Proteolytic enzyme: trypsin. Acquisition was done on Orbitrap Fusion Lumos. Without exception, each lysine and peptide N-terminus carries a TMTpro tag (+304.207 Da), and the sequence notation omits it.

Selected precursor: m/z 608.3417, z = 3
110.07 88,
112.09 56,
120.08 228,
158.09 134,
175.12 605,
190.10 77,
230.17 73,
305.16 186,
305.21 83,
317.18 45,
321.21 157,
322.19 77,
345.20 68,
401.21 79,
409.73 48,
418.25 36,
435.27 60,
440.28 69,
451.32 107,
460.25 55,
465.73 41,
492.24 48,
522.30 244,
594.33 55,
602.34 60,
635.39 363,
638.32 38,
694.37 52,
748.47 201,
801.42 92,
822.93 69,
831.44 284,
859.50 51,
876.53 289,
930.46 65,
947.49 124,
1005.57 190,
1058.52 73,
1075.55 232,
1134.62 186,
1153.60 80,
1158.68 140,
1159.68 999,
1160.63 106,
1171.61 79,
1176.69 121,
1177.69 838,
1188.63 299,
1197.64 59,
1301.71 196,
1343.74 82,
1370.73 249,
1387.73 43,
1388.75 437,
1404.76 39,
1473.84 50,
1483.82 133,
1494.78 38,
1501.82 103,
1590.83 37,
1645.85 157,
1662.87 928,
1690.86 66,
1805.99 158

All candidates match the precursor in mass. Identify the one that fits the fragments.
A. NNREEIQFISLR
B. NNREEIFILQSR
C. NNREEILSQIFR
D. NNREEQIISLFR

D
For the b and y ions, the match counts are 10 for A, 8 for B, 12 for C and 18 for D.

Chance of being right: 0.99
Peak annotations: 112.09 [immonium R-NH3] | 120.08 [immonium F] | 158.09 [y(1)-NH3] | 175.12 [y(1)] | 305.16 [y(2)-NH3] | 305.21 [whole tag] | 322.19 [y(2)] | 345.20 [b(3)^2] | 401.21 [b(4)-NH3^2] | 409.73 [b(4)^2] | 418.25 [y(3)-NH3] | 435.27 [y(3)] | 465.73 [b(5)-NH3^2] | 522.30 [y(4)] | 602.34 [precursor-H2O^3] | 635.39 [y(5)] | 694.37 [y(11)-NH3^2] | 748.47 [y(6)] | 801.42 [b(4)-NH3] | 859.50 [y(7)-NH3] | 876.53 [y(7)] | 930.46 [b(5)-NH3] | 947.49 [b(5)] | 1005.57 [y(8)] | 1058.52 [b(6)-NH3] | 1075.55 [b(6)] | 1134.62 [y(9)] | 1160.63 [a(7)] | 1171.61 [b(7)-NH3] | 1188.63 [b(7)] | 1301.71 [b(8)] | 1370.73 [b(9)-H2O] | 1387.73 [y(11)-NH3] | 1388.75 [b(9)] | 1404.76 [y(11)] | 1473.84 [a(10)] | 1483.82 [b(10)-H2O] | 1501.82 [b(10)]